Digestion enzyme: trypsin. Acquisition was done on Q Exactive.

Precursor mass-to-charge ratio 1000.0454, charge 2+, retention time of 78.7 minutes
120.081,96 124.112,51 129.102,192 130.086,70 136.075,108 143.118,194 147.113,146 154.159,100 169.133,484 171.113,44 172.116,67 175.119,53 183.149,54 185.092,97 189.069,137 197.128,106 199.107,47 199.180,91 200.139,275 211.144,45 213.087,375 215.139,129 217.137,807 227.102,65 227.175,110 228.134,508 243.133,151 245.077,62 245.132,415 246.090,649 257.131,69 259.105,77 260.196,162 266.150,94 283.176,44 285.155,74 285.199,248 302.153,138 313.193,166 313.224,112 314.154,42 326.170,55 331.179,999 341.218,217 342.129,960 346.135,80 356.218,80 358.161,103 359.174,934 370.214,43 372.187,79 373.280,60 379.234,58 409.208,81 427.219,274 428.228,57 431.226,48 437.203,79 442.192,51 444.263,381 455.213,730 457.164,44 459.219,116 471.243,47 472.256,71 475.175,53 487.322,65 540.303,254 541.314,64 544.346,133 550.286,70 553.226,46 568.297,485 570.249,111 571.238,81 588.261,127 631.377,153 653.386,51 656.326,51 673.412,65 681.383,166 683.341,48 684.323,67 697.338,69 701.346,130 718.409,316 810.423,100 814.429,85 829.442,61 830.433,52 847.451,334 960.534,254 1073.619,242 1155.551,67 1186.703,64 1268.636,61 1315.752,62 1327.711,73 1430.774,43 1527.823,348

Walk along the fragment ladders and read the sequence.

The precursor ion (m/z 1000.0454, charge 2+) has a neutral mass of 1998.076 Da.

Start at 19.018 (water plus a proton) and follow the y series from the C-terminus:
y1 147.113: +128.095 = K
y2 260.196: +113.083 = L/I
y3 373.280: +113.084 = L/I
y4 487.322: +114.042 = N
y5 544.346: +57.024 = G
y6 631.377: +87.031 = S
y7 718.409: +87.032 = S
y8 847.451: +129.042 = E
y9 960.534: +113.083 = L/I
y10 1073.619: +113.085 = L/I
y11 1186.703: +113.084 = L/I
y12 1315.752: +129.049 = E
y13 1430.774: +115.022 = D
y14 1527.823: +97.049 = P
From the final y ion to the whole peptide (MH+): 471.26 = a gap, not read here

Take a proton (1.007) as the start and read the b series from the N-terminus:
b2 245.132: +244.125 = possibly F + P, or L/I + M
b3 302.153: +57.021 = G
b4 359.174: +57.021 = G
b5 472.256: +113.082 = L/I

These singly charged ions give only part of the sequence: [gap 244.125]GGLPDELLLESSGNLLK. Mass does not tell L from I, so L stands for either.

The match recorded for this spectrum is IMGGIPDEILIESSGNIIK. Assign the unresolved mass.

The gap of 244.125 is IM, calculated 244.125.
The peptide's calculated mass is 1998.071 Da.

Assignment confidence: firm
What each peak is: y1-H2O = 129.102, y1-NH3 = 130.086, y1 = 147.113, a2 = 217.137, int GGI = 228.134, b2 = 245.132, int MGG = 246.090, int SGN = 259.105, y2 = 260.196, int GNI = 285.155, b3 = 302.153, int IPD = 326.170, a4 = 331.179, int NII = 341.218, int PDE = 342.129, int SSGN = 346.135, int EIL = 356.218, int DEI = 358.161, b4 = 359.174, int SGNI = 372.187, y3 = 373.280, a5 = 444.263, int IPDE = 455.213, int DEIL = 471.243, b5 = 472.256, y4 = 487.322, y5 = 544.346, int PDEIL = 568.297, y6 = 631.377, int PDEILI = 681.383, y7 = 718.409, y8-H2O = 829.442, y8 = 847.451, y9 = 960.534, y10 = 1073.619, y11 = 1186.703, y12 = 1315.752, y13 = 1430.774, y14 = 1527.823